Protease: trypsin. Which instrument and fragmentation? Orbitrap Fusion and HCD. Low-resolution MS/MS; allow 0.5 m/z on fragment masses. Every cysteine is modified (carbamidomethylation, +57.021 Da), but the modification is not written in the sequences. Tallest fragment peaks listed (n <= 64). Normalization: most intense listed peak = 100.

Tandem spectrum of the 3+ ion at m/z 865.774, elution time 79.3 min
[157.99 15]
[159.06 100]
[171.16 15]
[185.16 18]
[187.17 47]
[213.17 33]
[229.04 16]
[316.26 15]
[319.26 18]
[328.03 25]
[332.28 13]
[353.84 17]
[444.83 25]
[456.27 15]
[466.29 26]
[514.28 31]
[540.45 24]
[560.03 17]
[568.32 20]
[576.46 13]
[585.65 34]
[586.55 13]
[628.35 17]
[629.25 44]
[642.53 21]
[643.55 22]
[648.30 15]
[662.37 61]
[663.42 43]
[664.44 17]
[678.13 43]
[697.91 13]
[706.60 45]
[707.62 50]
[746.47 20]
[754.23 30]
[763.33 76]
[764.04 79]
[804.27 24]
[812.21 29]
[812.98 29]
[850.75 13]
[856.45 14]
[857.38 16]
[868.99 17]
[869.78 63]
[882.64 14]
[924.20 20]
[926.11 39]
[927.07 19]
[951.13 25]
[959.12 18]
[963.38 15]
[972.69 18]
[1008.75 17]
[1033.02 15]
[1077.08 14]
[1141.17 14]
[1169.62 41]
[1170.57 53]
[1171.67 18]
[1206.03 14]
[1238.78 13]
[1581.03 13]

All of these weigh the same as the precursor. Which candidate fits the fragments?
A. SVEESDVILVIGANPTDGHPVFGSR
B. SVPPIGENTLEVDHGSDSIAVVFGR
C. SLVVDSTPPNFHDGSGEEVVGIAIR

Answer: A

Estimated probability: 0.99
Annotation:
319.26	y3
466.29	y4
662.37	y6
856.45	y8
1169.62	y11
585.65	y11²⁺
642.53	y12²⁺
678.13	y13²⁺
706.60	y14²⁺
763.33	y15²⁺
868.99	y17²⁺
1033.02	y20²⁺
187.17	b2
316.26	b3
746.47	b7
514.28	b5-H2O
629.25	b6-H2O
159.06	a2